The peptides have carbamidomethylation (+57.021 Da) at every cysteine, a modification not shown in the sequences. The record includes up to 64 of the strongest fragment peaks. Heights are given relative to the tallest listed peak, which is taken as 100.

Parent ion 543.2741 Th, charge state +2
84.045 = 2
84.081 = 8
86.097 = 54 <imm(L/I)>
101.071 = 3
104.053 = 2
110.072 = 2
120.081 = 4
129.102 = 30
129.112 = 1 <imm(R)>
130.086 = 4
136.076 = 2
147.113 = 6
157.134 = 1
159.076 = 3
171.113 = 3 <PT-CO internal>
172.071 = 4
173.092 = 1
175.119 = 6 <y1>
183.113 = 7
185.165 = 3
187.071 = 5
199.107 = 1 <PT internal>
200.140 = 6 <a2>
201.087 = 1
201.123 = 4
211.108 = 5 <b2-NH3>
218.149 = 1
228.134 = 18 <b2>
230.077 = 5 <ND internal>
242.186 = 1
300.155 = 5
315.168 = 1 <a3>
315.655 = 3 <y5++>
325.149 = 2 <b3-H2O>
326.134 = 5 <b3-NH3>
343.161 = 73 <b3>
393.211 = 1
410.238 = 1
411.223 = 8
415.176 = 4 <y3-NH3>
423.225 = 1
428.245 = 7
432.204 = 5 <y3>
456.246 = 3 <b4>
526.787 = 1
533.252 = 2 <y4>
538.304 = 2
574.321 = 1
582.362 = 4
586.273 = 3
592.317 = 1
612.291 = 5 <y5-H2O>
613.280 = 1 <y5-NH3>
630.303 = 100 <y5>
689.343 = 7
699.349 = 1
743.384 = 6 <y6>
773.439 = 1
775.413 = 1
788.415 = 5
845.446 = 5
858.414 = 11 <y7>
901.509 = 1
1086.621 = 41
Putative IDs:
  LNDIPTPCR (99%)
Chemical formula: C45H76N14O15S | Calculated mass: 1084.5335 Da | Precursor error: +0.1 ppm | Intensity explained: 62% | Cleavages seen: 6 of 8 | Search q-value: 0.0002 | Protein: Ferritin (NEMVEDRAFT_v1g123261, A7SM22) | Taxon: Nematostella vectensis

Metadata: Source species: Nematostella vectensis. The protein sample was treated with trypsin for digestion. Instrument used: Q Exactive. Processing: isotope clusters collapsed and converted to charge 1; other peaks left as measured.